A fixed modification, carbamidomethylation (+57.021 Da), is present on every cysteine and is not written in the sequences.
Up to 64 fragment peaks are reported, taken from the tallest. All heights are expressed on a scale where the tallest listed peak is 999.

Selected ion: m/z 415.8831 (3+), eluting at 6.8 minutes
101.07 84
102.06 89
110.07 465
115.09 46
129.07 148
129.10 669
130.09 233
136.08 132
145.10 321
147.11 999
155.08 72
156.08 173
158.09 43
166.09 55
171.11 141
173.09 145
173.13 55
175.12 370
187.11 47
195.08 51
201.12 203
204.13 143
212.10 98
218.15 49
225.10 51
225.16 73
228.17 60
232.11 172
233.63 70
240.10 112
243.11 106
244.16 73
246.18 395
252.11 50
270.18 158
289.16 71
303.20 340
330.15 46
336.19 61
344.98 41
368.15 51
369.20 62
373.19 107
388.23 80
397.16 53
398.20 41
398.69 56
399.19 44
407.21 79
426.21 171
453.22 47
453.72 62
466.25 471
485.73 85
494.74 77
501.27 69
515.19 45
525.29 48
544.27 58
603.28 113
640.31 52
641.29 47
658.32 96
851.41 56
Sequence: LSYKNDHVNR
Assignment confidence: very high, 99%
PTMs: none
Monoisotopic mass: 1244.6262 Da
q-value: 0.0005
Residues whose order the peaks leave open: L1-S2, Y3-N5
Ions assigned: 110.07 immonium H | 136.08 immonium Y | 158.09 y1-NH3+ | 173.13 a2+ | 175.12 y1+ | 201.12 b2+ | 289.16 y2+ | 336.19 a3+ | 388.23 y3+ | 525.29 y4+ | 640.31 y5+

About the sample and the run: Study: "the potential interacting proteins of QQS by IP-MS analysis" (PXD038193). The material is from Arabidopsis thaliana. Recorded for this sample: material: anthers; time: flower stage 12-15; genotype: wild type; extract: anti-FLAG immunoprecipitation. The proteins were cleaved with trypsin. The spectra come from LTQ, and fragmentation was by HCD.